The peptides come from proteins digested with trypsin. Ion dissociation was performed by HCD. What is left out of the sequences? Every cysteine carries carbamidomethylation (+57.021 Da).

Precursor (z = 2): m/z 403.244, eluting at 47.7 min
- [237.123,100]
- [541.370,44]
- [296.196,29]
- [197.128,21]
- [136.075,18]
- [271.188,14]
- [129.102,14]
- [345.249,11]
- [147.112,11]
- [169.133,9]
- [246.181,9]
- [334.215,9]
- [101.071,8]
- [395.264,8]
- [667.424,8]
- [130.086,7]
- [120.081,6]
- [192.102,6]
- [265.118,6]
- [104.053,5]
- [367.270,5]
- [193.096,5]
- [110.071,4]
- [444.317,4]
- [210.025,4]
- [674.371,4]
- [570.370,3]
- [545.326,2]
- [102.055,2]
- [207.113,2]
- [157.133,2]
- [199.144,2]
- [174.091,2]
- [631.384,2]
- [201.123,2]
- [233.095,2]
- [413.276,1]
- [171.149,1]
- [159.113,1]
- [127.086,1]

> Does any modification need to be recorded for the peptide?
No.

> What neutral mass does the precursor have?
804.473 Da, calculated as (m/z − 1.00728) × 2.

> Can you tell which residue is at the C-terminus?
Lysine (K)

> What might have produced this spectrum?
TYPVVVK
Estimated probability: 99%

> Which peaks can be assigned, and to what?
{"a2+": 237.123, "y5+": 541.370, "int PVV": 296.196, "int PV": 197.128, "imm. Y": 136.075, "y5++": 271.188, "y1-H2O+": 129.102, "y3+": 345.249, "y1+": 147.112, "int PV-CO": 169.133, "y2+": 246.181, "int PVVV": 395.264, "y1-NH3+": 130.086, "b2+": 265.118, "y4+": 444.317, "int VV": 199.144, "int VV-CO": 171.149}

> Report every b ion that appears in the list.
b2.

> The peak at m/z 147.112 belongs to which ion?
Ion y1+ is the peak at m/z 147.112: the last residue (K), charge 1+.

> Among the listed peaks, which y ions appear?
y1, y2, y3, y4 and y5.